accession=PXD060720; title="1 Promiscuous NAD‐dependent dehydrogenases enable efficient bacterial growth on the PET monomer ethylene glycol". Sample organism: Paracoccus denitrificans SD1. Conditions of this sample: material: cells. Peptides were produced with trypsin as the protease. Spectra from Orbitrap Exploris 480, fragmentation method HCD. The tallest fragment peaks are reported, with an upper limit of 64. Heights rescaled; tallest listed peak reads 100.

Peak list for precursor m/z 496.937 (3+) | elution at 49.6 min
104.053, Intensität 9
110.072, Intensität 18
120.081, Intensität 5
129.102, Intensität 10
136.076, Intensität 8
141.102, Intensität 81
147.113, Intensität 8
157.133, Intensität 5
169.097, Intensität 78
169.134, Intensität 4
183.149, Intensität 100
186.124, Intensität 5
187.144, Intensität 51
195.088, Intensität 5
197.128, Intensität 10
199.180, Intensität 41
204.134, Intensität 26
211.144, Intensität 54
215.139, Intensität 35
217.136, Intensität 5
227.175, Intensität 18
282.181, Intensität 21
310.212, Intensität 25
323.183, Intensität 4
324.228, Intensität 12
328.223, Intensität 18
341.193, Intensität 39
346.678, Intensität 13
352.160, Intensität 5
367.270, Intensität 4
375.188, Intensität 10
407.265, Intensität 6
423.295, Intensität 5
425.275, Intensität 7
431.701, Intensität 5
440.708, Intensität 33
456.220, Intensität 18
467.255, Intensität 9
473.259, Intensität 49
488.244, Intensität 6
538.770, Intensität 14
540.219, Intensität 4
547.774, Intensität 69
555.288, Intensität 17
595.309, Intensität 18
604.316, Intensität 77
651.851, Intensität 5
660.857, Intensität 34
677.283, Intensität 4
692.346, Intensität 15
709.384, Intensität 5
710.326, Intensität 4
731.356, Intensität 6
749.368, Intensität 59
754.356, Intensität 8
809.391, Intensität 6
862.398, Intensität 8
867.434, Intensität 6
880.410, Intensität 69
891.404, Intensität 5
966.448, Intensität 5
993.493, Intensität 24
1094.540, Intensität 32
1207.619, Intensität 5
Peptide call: APIITIMGHVDHGK 99%
Mods: none
Chemical formula: C66H109N19O18S
Monoisotopic mass: 1487.7919 Da
Intensity explained: 93%
Cleavages seen: 13 of 13
From protein: Translation initiation factor IF-2 (infB, A1B587)
Location: 348-361
Protein's organism: Paracoccus denitrificans
Order not fixed by the main ion series: none
Peak labels: internal-PI-28 183.149, a(2) 141.102, b(2) 169.097, y(11)^2+ 604.316, y(8) 880.410, y(10)^2+ 547.774, y(7) 749.368, internal-PI 211.144, internal-IT-28 187.144, y(13)^3+ 473.259, internal-II-28 199.180, y(3) 341.193, internal-IT 215.139, y(12)^2+ 660.857, y(8)^2+ 440.708, y(10) 1094.540, y(2) 204.134, internal-IIT-18 310.212, y(9) 993.493, b(3) 282.181, H immonium 110.072, y(4) 456.220, y(11)-18^2+ 595.309, internal-IIT 328.223, internal-II 227.175, y(5) 555.288, y(6) 692.346, y(10)-18^2+ 538.770, y(6)^2+ 346.678, internal-PII 324.228, y(7)^2+ 375.188, internal-IT-18 197.128, y(1)-18 129.102, M immonium 104.053, y(1) 147.113, y(8)-18 862.398, internal-PIIT 425.275, y(7)-18 731.356, y(9)-18^2+ 488.244, y(13)^2+ 709.384, internal-GH 195.088, y(8)-18^2+ 431.701, internal-HVD 352.160, y(12)-18^2+ 651.851, y(2)-18 186.124, y(11) 1207.619, y(3)-18 323.183